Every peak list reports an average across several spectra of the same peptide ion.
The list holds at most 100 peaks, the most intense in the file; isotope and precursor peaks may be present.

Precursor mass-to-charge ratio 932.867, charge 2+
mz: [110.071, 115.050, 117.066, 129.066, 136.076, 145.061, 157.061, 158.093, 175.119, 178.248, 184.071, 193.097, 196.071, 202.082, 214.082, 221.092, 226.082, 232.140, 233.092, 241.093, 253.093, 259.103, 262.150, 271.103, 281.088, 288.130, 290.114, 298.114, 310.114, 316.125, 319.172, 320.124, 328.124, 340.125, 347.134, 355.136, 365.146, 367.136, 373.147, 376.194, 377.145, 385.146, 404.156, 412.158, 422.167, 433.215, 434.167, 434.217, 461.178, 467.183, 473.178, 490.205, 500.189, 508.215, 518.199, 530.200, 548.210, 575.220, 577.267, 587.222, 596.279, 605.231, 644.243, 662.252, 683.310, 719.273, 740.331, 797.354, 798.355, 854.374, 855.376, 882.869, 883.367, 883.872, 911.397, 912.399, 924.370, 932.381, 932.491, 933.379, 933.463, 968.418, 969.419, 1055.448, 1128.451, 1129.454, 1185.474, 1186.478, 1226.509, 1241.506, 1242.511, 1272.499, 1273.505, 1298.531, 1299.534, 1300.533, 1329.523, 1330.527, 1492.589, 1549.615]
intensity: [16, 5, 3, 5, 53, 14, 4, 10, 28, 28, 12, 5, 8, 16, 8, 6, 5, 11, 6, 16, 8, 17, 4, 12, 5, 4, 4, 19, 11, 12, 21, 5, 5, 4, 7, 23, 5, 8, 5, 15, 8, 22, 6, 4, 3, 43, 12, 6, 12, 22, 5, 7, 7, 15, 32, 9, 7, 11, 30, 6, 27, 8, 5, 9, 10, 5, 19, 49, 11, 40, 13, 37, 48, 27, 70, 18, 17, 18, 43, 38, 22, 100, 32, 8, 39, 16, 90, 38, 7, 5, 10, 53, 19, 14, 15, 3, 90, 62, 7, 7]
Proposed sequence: GGSGGGYGSGC[Carbamidomethyl]GGGGGSYGGSGR
Estimated confidence: 99%
Formula: C71H105N27O31S
Calculated monoisotopic mass: 1863.7191 Da
Intensity explained: 65%
Order taken from the database: none
Ions assigned:
| m/z | ion |
|---|---|
| 115.050 | b2 |
| 117.066 | int GS-CO |
| 136.076 | immonium Y |
| 145.061 | int GS |
| 158.093 | y1-NH3 |
| 175.119 | y1 |
| 184.071 | b3-H2O |
| 193.097 | int GY-CO |
| 202.082 | b3 |
| 221.092 | int GY |
| 232.140 | y2 |
| 241.093 | b4-H2O |
| 259.103 | b4 |
| 288.130 | a5 |
| 298.114 | b5-H2O |
| 316.125 | b5 |
| 319.172 | y3 |
| 355.136 | b6-H2O |
| 365.146 | int GYGS |
| 373.147 | b6 |
| 376.194 | y4 |
| 433.215 | y5 |
| 434.217 | y5 13C |
| 518.199 | b7-H2O |
| 575.220 | b8-H2O |
| 596.279 | y6 |
| 662.252 | b9-H2O |
| 683.310 | y7 |
| 719.273 | b10-H2O |
| 740.331 | y8 |
| 797.354 | y9 |
| 798.355 | y9 13C |
| 854.374 | y10 |
| 855.376 | y10 13C |
| 911.397 | y11 |
| 912.399 | y11 13C |
| 968.418 | y12 |
| 969.419 | y12 13C |
| 1128.451 | y13 |
| 1129.454 | y13 13C |
| 1185.474 | y14 |
| 1186.478 | y14 13C |
| 1272.499 | y15 |
| 1273.505 | y15 13C |
| 1329.523 | y16 |
| 1330.527 | y16 13C |
| 1492.589 | y17 |
| 1549.615 | y18 |

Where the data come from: organism=Homo sapiens. Fragmentation by HCD.